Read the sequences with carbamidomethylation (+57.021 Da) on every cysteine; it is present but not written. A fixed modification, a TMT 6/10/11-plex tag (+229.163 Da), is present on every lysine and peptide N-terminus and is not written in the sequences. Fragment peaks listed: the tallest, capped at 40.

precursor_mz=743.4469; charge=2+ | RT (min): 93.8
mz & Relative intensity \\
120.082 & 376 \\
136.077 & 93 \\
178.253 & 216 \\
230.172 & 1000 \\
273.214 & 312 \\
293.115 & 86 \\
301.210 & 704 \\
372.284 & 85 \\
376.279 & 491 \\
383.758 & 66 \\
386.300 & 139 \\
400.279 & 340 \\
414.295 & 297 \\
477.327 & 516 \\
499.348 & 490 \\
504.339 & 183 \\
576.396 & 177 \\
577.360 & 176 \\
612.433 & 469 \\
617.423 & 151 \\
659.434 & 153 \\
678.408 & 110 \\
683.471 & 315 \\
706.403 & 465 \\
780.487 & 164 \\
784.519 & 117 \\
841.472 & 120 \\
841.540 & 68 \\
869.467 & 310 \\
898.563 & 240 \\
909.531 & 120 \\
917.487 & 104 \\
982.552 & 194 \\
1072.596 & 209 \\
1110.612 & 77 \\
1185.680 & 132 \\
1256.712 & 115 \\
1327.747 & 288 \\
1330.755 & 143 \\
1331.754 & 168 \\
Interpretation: AIYEYLQK (confidence 99%)
Mods: only the fixed ones; Molecular formula: C65[13C]8H114N12[15N]2O18; Theoretical neutral mass: 1484.8645 Da; Error: +9.9 ppm; Bonds covered: 7 of 7; Protein match: Putative transcriptional regulator, GntR family (Dhaf_3288, B8G2F6); Taxon: Desulfitobacterium hafniense; Observed mass: 1484.879 Da; Order not shown by the fragments: none
Fragment annotation: 136.077 is immonium Y | 230.172 is tag ion | 273.214 is a1+ | 293.115 is internal-YE | 301.210 is b1+ | 376.279 is y1+ | 386.300 is a2+ | 414.295 is b2+ | 504.339 is y2+ | 577.360 is b3+ | 617.423 is y3+ | 678.408 is a4+ | 706.403 is b4+ | 780.487 is y4+ | 841.472 is a5+ | 869.467 is b5+ | 909.531 is y5+ | 982.552 is b6+ | 1072.596 is y6+ | 1110.612 is b7+ | 1185.680 is y7+

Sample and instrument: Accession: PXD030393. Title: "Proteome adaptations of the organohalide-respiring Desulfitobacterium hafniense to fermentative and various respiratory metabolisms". The sample derives from Desulfitobacterium hafniense DCB-2. Protease: trypsin. The measurements used Orbitrap Fusion Lumos as the mass spectrometer and HCD for fragmentation.